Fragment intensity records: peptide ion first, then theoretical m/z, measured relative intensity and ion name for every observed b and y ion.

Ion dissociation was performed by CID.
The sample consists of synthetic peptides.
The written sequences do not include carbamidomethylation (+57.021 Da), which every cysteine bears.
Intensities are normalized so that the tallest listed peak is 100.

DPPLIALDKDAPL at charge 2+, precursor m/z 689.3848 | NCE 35
m/z=213.087; ab=2; id=b(2)
m/z=229.155; ab=33; id=y(2)
m/z=300.192; ab=3; id=y(3)
m/z=310.140; ab=2; id=b(3)
m/z=421.735; ab=2; id=y(8)++
m/z=423.224; ab=6; id=b(4)
m/z=482.279; ab=1; id=b(9)++
m/z=536.308; ab=21; id=b(5)
m/z=539.793; ab=6; id=b(10)++
m/z=543.314; ab=5; id=y(5)
m/z=575.311; ab=14; id=b(11)++
m/z=583.345; ab=16; id=y(11)++
m/z=607.345; ab=13; id=b(6)
m/z=623.838; ab=100; id=b(12)++
m/z=631.871; ab=17; id=y(12)++
m/z=658.341; ab=53; id=y(6)
m/z=720.429; ab=11; id=b(7)
m/z=771.425; ab=10; id=y(7)
m/z=835.456; ab=5; id=b(8)
m/z=842.462; ab=25; id=y(8)
m/z=955.546; ab=7; id=y(9)
m/z=963.551; ab=4; id=b(9)
m/z=1068.630; ab=1; id=y(10)
m/z=1078.578; ab=6; id=b(10)
m/z=1149.615; ab=83; id=b(11)
m/z=1165.683; ab=4; id=y(11)
m/z=1246.668; ab=2; id=b(12)

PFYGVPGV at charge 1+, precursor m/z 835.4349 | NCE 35
m/z=245.128; ab=2; id=b(2)
m/z=272.160; ab=2; id=y(3)
m/z=408.192; ab=6; id=b(3)
m/z=465.213; ab=21; id=b(4)
m/z=564.282; ab=100; id=b(5)
m/z=591.314; ab=2; id=y(6)
m/z=661.334; ab=3; id=b(6)
m/z=718.356; ab=6; id=b(7)

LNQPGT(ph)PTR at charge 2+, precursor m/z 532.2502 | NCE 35
m/z=175.119; ab=3; id=y(1)
m/z=228.134; ab=14; id=b(2)
m/z=356.193; ab=45; id=b(3)
m/z=373.219; ab=2; id=y(3)
m/z=418.687; ab=16; id=y(7)++
m/z=453.246; ab=30; id=b(4)
m/z=475.708; ab=9; id=y(8)++
m/z=510.267; ab=22; id=b(5)
m/z=554.233; ab=4; id=y(4)
m/z=611.255; ab=20; id=y(5)
m/z=691.281; ab=4; id=b(6)
m/z=708.308; ab=100; id=y(6)
m/z=788.334; ab=1; id=b(7)
m/z=836.366; ab=5; id=y(7)
m/z=889.382; ab=2; id=b(8)

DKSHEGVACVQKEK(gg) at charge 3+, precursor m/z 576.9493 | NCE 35
m/z=244.129; ab=4; id=b(2)
m/z=259.650; ab=3; id=y(3)++
m/z=261.156; ab=19; id=y(1)
m/z=299.135; ab=2; id=b(5)++
m/z=323.680; ab=5; id=y(4)++
m/z=327.646; ab=3; id=b(6)++
m/z=331.161; ab=3; id=b(3)
m/z=373.214; ab=15; id=y(5)++
m/z=377.180; ab=13; id=b(7)++
m/z=390.198; ab=10; id=y(2)
m/z=412.698; ab=34; id=b(8)++
m/z=453.229; ab=32; id=y(6)++
m/z=468.220; ab=10; id=b(4)
m/z=488.748; ab=23; id=y(7)++
m/z=492.714; ab=79; id=b(9)++
m/z=518.293; ab=50; id=y(3)
m/z=542.248; ab=100; id=b(10)++
m/z=566.793; ab=14; id=y(9)++
m/z=597.263; ab=16; id=b(5)
m/z=606.277; ab=35; id=b(11)++
m/z=631.314; ab=20; id=y(10)++
m/z=646.352; ab=69; id=y(4)
m/z=654.284; ab=3; id=b(6)
m/z=670.325; ab=18; id=b(12)++
m/z=699.843; ab=12; id=y(11)++
m/z=734.846; ab=55; id=b(13)++
m/z=743.359; ab=57; id=y(12)++
m/z=745.420; ab=68; id=y(5)
m/z=753.353; ab=33; id=b(7)
m/z=824.390; ab=27; id=b(8)
m/z=905.451; ab=23; id=y(6)
m/z=976.488; ab=11; id=y(7)
m/z=984.420; ab=10; id=b(9)
m/z=1083.489; ab=4; id=b(10)
m/z=1211.547; ab=1; id=b(11)

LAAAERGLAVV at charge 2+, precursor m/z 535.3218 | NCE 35
m/z=185.128; ab=4; id=b(2)
m/z=217.155; ab=9; id=y(2)
m/z=256.166; ab=3; id=b(3)
m/z=288.192; ab=6; id=y(3)
m/z=306.677; ab=1; id=b(6)++
m/z=327.203; ab=2; id=b(4)
m/z=335.188; ab=7; id=b(7)++
m/z=391.730; ab=3; id=b(8)++
m/z=401.276; ab=1; id=y(4)
m/z=427.248; ab=27; id=b(9)++
m/z=443.261; ab=6; id=y(9)++
m/z=456.245; ab=2; id=b(5)
m/z=458.297; ab=4; id=y(5)
m/z=476.782; ab=100; id=b(10)++
m/z=478.780; ab=5; id=y(10)++
m/z=612.346; ab=4; id=b(6)
m/z=614.398; ab=3; id=y(6)
m/z=669.368; ab=27; id=b(7)
m/z=743.441; ab=7; id=y(7)
m/z=782.452; ab=22; id=b(8)
m/z=814.478; ab=3; id=y(8)
m/z=853.489; ab=39; id=b(9)
m/z=885.515; ab=9; id=y(9)
m/z=952.557; ab=10; id=b(10)

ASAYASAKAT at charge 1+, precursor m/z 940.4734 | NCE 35
m/z=319.198; ab=2; id=y(3)
m/z=390.235; ab=2; id=y(4)
m/z=393.177; ab=2; id=b(4)
m/z=464.214; ab=4; id=b(5)
m/z=477.267; ab=3; id=y(5)
m/z=548.304; ab=2; id=y(6)
m/z=551.246; ab=3; id=b(6)
m/z=622.283; ab=16; id=b(7)
m/z=711.367; ab=3; id=y(7)
m/z=750.378; ab=17; id=b(8)
m/z=782.404; ab=2; id=y(8)
m/z=821.415; ab=100; id=b(9)

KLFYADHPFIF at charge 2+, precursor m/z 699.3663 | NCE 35
m/z=242.186; ab=3; id=b(2)
m/z=279.170; ab=7; id=y(2)
m/z=330.679; ab=2; id=y(5)++
m/z=389.255; ab=3; id=b(3)
m/z=438.224; ab=4; id=b(7)++
m/z=486.751; ab=7; id=b(8)++
m/z=523.292; ab=24; id=y(4)
m/z=552.318; ab=9; id=b(4)
m/z=560.285; ab=58; id=b(9)++
m/z=616.827; ab=100; id=b(10)++
m/z=623.355; ab=5; id=b(5)
m/z=635.319; ab=2; id=y(10)++
m/z=660.350; ab=6; id=y(5)
m/z=738.382; ab=12; id=b(6)
m/z=775.377; ab=4; id=y(6)
m/z=846.414; ab=7; id=y(7)
m/z=875.441; ab=54; id=b(7)
m/z=972.494; ab=2; id=b(8)
m/z=1009.478; ab=8; id=y(8)
m/z=1119.562; ab=11; id=b(9)
m/z=1156.546; ab=14; id=y(9)
m/z=1232.646; ab=2; id=b(10)
m/z=1269.630; ab=9; id=y(10)

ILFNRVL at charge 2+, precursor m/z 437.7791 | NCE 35
m/z=132.102; ab=1; id=y(1)
m/z=227.175; ab=32; id=b(2)
m/z=324.695; ab=4; id=y(5)++
m/z=372.232; ab=12; id=b(6)++
m/z=374.244; ab=3; id=b(3)
m/z=381.237; ab=2; id=y(6)++
m/z=387.271; ab=2; id=y(3)
m/z=501.314; ab=9; id=y(4)
m/z=644.388; ab=2; id=b(5)
m/z=648.383; ab=100; id=y(5)
m/z=743.456; ab=8; id=b(6)
m/z=761.467; ab=6; id=y(6)